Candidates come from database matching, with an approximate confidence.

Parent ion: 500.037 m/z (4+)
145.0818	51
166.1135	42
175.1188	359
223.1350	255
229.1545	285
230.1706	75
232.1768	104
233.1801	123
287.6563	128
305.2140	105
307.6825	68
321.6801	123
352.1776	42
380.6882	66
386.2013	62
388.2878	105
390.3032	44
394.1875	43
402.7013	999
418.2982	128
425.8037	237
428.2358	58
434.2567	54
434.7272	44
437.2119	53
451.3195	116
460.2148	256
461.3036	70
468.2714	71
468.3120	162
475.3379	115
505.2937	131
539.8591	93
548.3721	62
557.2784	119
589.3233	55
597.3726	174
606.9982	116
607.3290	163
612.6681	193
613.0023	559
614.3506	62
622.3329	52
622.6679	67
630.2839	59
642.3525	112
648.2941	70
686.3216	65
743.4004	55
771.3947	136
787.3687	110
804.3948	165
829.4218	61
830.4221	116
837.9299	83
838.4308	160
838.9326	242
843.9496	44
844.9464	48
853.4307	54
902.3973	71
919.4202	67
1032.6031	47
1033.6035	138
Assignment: (tmtpro)-IK(tmtpro)VEN(deam)TEENRR (99%)
PTMs: a TMTpro tag on the N-terminus, a TMTpro tag on K2 and deamidation on N5; Calculated monoisotopic mass: 1996.1198 Da; Matched intensity: 45%; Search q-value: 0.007; Protein: Fructose-bisphosphate aldolase B (Aldob, Q91Y97); Location: 47-57; Species: Mus musculus; Neutral mass: 1996.119 Da
Matched peaks:
- y1, 175.1188
- y2++, 166.1135
- y3++, 223.1350
- y4++, 287.6563
- y5++, 352.1776
- y6, 804.3948
- y6++, 402.7013
- y7, 919.4202
- y7++, 460.2148
- b1, 418.2982
- b2++, 425.8037
- b3++, 475.3379
- b4++, 539.8591
- b5++, 597.3726
- y3-NH3, 428.2358
- y4-NH3, 557.2784
- y5-NH3, 686.3216
- y6-NH3, 787.3687
- y6-NH3++, 394.1875
- y7-NH3, 902.3973
- a1, 390.3032
- tag ion, 305.2140

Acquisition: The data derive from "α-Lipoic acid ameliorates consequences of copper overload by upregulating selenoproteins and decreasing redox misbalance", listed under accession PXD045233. The analysed material came from Mus musculus. The study tests whether alpha-lipoic acid (LA) mitigates copper overload in mouse 3T3-L1 preadipocytes lacking the copper transporter Atp7a, comparing it with the copper chelator bathocuproinedisulfonate (BCS). Wild type and Atp7a knockout cells were treated with or without LA or BCS for 10 days, and their proteomes were compared by TMT-labelled and DIA proteomics. Recorded for this sample: strain: 3T3-L1; material: preadipocytes; method: TMTpro labelling, no fractionation. Protease used: trypsin. Peptides were fragmented with HCD.